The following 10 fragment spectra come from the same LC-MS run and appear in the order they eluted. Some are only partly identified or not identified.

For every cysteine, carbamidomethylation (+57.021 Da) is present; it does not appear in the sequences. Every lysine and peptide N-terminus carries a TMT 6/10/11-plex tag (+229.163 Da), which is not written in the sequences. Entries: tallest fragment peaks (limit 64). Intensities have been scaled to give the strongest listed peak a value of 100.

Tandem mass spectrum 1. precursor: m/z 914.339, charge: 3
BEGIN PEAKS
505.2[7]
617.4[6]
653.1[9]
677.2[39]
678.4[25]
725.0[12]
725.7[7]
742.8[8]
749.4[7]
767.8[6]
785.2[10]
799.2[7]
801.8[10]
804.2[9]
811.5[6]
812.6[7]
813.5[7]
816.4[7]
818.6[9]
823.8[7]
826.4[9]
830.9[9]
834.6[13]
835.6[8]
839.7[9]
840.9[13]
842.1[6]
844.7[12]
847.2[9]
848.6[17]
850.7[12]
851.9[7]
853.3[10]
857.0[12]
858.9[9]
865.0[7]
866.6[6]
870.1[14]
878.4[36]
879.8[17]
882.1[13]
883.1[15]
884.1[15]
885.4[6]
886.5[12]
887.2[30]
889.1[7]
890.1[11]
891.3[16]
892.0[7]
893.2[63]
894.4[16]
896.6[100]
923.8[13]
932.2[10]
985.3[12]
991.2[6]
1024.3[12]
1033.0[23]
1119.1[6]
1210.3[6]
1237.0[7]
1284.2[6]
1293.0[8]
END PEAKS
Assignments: 505.2 b2, 653.1 y10^2+, 677.2 b4, 725.0 y12^2+, 767.8 b12-18^2+, 847.2 y14^2+, 1033.0 y17^2+, 1119.1 y19^2+, 1284.2 b20^2+
Best match: CDGDPDCEDGSDESPEQCHM(ox)R
Probability: 0.90
Modifications: oxidation on M20
Source protein: Very low-density lipoprotein receptor (VLDLR, P98155)
Residues: 91-111
Order taken from the database: C1-D2, G3-D4, P5-C7, E8-D9, G10-S11, D12-M20

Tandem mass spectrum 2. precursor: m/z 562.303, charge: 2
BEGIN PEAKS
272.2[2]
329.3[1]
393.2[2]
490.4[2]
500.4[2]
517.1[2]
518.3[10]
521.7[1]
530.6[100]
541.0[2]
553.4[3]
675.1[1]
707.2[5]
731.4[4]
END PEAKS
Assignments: 553.4 p-18^2+, 731.4 b5
Best match: ASTLEAM(ox)R
Probability: 0.60

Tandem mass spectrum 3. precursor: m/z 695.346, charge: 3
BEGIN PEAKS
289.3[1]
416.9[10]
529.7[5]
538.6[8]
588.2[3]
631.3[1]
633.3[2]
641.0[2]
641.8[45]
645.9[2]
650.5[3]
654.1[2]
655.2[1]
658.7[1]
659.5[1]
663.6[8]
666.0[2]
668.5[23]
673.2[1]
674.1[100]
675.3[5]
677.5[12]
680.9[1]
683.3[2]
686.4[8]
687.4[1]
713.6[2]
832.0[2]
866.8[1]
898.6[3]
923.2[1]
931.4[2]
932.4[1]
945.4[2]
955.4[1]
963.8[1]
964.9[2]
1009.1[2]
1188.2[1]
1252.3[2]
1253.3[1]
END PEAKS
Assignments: 416.9 y5^2+, 538.6 y7^2+, 898.6 b11^2+, 1009.1 b6, 1252.3 b8, 1253.3 b8 isotope
Best match: QFQM(ox)NDQDGKENR
Probability: 0.90
Modifications: oxidation on M4
Source protein: Protein PRRC2B (PRRC2B, Q5JSZ5)
Residues: 318-330
Order taken from the database: Q1-D6, Q7-D8, G9-E11, N12-R13

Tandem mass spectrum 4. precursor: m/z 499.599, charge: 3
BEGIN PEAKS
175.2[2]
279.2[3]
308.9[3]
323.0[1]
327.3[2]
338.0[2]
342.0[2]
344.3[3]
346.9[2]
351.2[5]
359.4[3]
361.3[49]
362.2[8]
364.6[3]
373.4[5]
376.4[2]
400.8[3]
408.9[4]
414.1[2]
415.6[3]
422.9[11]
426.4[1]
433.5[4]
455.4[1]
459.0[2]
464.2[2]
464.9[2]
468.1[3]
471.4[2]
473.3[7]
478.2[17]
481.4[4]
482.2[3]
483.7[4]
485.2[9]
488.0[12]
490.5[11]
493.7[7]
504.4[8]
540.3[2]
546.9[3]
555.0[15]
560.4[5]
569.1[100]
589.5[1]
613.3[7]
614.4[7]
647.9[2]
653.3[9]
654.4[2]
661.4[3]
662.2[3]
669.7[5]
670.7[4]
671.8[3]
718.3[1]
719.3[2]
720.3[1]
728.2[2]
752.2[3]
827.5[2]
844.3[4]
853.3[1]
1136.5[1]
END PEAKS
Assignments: 175.2 y1, 279.2 b3^2+, 361.3 y2, 362.2 y2 isotope, 373.4 b5^2+, 422.9 b6^2+, 490.5 y3, 504.4 b7^2+, 540.3 b3-17, 569.1 b8^2+, 653.3 y4, 654.4 y4 isotope
Best match: RGNSTVYEWR
Probability: 0.99
Modifications: only the fixed ones
Source protein: CDK5 regulatory subunit-associated protein 3 (CDK5RAP3, Q96JB5)
Residues: 233-242
Order taken from the database: R1-N3, S4-T5

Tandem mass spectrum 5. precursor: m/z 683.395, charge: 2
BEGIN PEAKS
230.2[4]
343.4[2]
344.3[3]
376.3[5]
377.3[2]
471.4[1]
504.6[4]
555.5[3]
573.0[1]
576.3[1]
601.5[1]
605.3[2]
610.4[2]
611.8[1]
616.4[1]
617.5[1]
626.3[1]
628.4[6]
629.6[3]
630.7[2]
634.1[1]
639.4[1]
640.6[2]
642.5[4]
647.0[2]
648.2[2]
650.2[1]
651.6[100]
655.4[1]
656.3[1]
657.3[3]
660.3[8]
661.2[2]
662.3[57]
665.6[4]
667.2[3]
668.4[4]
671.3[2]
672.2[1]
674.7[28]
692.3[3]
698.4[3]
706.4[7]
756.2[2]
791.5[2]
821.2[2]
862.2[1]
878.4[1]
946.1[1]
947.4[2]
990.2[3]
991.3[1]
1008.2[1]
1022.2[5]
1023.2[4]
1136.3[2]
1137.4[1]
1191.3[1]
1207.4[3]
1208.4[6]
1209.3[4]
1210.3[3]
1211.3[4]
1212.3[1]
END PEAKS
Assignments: 376.3 y1, 377.3 y1 isotope, 504.6 y3, 692.3 b4
Best match: SLM(ox)DGLGAK
Probability: 0.90
Modifications: oxidation on M3
Source protein: Protocadherin Fat 1 (FAT1, Q14517)
Residues: 629-637
Order taken from the database: S1-D4, G5-L6, G7-A8

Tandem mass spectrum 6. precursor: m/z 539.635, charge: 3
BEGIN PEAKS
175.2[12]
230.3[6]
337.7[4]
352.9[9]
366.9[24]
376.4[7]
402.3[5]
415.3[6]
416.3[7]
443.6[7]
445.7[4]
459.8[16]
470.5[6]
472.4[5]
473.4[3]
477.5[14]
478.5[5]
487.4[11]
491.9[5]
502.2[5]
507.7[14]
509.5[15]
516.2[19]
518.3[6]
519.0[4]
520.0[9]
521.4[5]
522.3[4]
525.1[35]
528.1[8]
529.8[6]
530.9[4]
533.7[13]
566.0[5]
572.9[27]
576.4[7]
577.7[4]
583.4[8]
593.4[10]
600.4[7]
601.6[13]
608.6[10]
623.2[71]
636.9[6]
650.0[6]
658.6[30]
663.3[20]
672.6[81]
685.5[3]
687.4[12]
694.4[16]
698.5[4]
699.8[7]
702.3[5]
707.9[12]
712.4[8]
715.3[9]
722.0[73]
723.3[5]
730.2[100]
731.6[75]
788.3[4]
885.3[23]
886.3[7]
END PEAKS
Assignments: 175.2 y1, 366.9 b3^2+, 416.3 b1, 487.4 y4, 509.5 b6^2+, 521.4 y9^2+, 533.7 p-18^3+, 566.0 b7^2+, 576.4 b2, 600.4 y5, 601.6 y10^2+, 623.2 b8^2+, 672.6 b9^2+, 687.4 y6, 715.3 b3-17, 722.0 b10^2+
Best match: WCRPTSLNVVR
Probability: 0.99
Modifications: only the fixed ones
Source protein: Translation initiation factor eIF2B subunit epsilon (EIF2B5, Q13144)
Residues: 111-121
Order taken from the database: P4-T5

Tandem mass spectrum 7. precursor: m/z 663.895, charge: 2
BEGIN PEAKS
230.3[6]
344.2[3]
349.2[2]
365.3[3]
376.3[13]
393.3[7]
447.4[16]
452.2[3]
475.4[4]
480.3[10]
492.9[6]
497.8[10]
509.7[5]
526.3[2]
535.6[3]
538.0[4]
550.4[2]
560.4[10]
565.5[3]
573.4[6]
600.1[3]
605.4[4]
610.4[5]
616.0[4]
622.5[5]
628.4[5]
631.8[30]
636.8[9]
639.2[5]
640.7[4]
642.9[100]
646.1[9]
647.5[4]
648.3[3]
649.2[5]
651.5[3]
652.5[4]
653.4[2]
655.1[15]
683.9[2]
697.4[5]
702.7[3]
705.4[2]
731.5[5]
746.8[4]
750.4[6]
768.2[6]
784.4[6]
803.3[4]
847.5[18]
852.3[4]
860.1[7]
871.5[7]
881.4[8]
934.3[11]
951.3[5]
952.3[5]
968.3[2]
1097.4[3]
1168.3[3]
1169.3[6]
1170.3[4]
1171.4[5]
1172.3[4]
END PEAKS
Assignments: 365.3 a1, 376.3 y1, 393.3 b1, 452.2 a2, 475.4 y2, 480.3 b2, 560.4 b3-17, 605.4 y3-17, 622.5 y3, 655.1 p-18^2+, 705.4 b4, 750.4 y4, 847.5 y5
Best match: YSPQFVK
Probability: 0.99
Modifications: only the fixed ones
Source protein: Glycosyltransferase 8 domain-containing protein 1 (GLT8D1, Q68CQ7)
Residues: 316-322
Order taken from the database: none

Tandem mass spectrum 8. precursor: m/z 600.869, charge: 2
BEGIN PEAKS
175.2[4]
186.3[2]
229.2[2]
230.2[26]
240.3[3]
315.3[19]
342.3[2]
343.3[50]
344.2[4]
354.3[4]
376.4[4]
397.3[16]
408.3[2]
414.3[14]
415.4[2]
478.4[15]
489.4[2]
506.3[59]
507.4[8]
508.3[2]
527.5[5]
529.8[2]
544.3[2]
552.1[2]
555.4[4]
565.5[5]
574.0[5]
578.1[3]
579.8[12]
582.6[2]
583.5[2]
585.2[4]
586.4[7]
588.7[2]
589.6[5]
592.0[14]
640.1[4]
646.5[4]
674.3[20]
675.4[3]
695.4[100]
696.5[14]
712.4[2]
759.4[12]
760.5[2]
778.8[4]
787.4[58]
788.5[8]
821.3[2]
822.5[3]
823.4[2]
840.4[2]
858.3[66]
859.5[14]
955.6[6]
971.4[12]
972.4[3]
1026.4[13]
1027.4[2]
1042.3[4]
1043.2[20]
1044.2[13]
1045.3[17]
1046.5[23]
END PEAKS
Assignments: 175.2 y1, 229.2 y2-17, 315.3 a1, 343.3 b1, 397.3 y4-17, 414.3 y4, 415.4 y4 isotope, 478.4 a2, 506.3 b2, 507.4 b2 isotope, 585.2 b3-18, 592.0 p-18^2+, 674.3 b4, 675.4 b4 isotope, 695.4 y7, 696.5 y7 isotope, 759.4 a5, 787.4 b5, 788.5 b5 isotope, 840.4 y8-18, 858.3 y8, 859.5 y8 isotope, 955.6 b7, 1026.4 b8, 1027.4 b8 isotope
Best match: LYPAIPAAR
Probability: 0.99
Modifications: only the fixed ones
Source protein: DNA (cytosine-5)-methyltransferase 3B (DNMT3B, Q9UBC3)
Residues: 563-571
Order taken from the database: P3-A4, P6-A7

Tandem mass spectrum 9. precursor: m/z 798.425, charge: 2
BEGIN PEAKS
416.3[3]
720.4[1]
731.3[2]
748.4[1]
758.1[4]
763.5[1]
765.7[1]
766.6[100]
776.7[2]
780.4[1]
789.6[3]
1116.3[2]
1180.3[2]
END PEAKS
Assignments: 416.3 b2, 731.3 b5-17, 748.4 b5, 789.6 p-18^2+
Best match: ADNAFM(ox)LLTQAR
Probability: 0.60

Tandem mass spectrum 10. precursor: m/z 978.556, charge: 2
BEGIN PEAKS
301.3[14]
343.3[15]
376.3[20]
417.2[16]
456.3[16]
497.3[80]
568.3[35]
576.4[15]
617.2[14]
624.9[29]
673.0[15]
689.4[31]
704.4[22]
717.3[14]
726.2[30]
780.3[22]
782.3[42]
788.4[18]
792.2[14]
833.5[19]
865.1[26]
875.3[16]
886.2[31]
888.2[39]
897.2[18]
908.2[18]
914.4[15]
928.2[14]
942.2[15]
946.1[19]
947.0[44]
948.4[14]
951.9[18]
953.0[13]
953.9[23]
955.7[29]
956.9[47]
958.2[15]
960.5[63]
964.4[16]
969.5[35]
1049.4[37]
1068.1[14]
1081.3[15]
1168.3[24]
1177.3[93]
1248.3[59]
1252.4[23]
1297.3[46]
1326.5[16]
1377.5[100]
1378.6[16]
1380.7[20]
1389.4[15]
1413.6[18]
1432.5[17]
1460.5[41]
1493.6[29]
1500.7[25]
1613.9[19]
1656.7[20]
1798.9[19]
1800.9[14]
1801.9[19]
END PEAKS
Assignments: 343.3 b1, 376.3 y1, 456.3 b2, 704.4 y4, 717.3 b5, 788.4 b6, 833.5 y5, 875.3 b7, 948.4 a8, 958.2 b8-18, 969.5 p-18^2+, 1081.3 y7, 1168.3 y8, 1252.4 b10, 1326.5 y10, 1380.7 b11, 1413.6 y11, 1500.7 y12, 1613.9 y13
Best match: LLSSSASTFEQSIK
Probability: 0.99
Modifications: only the fixed ones
Source protein: Meckelin (TMEM67, Q5HYA8)
Residues: 859-872
Order taken from the database: T8-F9, S12-I13

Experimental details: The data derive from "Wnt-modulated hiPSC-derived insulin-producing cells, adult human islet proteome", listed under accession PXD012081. Species sampled: Homo sapiens. Experimental condition: run type: fraction series; material: hiPSC-derived pancreatic endocrine cells and adult pancreatic islets (mixed in TMT pool); extract: basic pH reversed-phase peptide fraction. The peptides result from digestion with trypsin. MS instrument: Orbitrap Fusion | fragmentation: CID. Fragment masses are of low resolution, good to about 0.5 m/z.